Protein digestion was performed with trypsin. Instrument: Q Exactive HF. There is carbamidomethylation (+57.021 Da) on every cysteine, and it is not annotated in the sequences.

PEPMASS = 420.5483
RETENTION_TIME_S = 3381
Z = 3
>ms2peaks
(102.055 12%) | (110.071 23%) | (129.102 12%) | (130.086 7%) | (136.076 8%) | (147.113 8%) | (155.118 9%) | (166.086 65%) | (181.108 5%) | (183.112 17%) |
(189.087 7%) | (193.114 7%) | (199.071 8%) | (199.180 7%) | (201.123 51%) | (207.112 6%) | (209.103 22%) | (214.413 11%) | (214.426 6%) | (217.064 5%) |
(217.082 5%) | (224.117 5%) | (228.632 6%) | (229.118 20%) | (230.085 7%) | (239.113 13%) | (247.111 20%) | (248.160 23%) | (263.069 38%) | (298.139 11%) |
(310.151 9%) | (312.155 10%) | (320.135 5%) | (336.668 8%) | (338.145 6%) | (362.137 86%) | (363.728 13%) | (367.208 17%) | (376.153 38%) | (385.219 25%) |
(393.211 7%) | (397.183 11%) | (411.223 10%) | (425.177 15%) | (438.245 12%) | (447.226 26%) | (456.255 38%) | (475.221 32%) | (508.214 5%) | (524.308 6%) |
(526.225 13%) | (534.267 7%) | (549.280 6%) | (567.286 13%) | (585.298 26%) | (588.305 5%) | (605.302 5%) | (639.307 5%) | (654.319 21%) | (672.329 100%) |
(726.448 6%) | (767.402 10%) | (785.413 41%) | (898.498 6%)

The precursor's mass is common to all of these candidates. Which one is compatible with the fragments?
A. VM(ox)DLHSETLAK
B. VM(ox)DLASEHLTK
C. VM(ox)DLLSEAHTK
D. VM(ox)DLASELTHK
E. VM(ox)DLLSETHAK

Answer: C
b and y ion matches: 7 for A, 8 for B, 16 for C, 9 for D and 13 for E.

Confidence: 99%
Peak labels: y1 = 147.11 | y2 = 248.16 | y3 = 385.22 | y3^2 = 193.11 | y4 = 456.26 | y4^2 = 228.63 | y5 = 585.30 | y6 = 672.33 | y6^2 = 336.67 | y7 = 785.41 | y7^2 = 393.21 | y8 = 898.50 | b2 = 247.11 | b3 = 362.14 | b4 = 475.22 | b5 = 588.31 | y1-H2O = 129.10 | y1-NH3 = 130.09 | y3-H2O = 367.21 | y4-H2O = 438.25 | y5-H2O = 567.29 | y6-H2O = 654.32 | y7-H2O = 767.40 | b2-CH4SO = 183.11 | b3-CH4SO = 298.14 | b4-CH4SO = 411.22 | b5-CH4SO = 524.31 | a4 = 447.23 | internal-AH-CO = 181.11 | internal-SE-CO = 189.09 | internal-SE-H2O = 199.07 | internal-LS = 201.12 | internal-AH = 209.10 | internal-SE = 217.08 | internal-DL = 229.12 | internal-HT = 239.11 | internal-M(ox)D = 263.07 | internal-AHT = 310.15 | internal-EAH-H2O = 320.14 | internal-EAH = 338.15 | internal-M(ox)DL = 376.15 | internal-SEAH = 425.18 | imm(E) = 102.06 | imm(H) = 110.07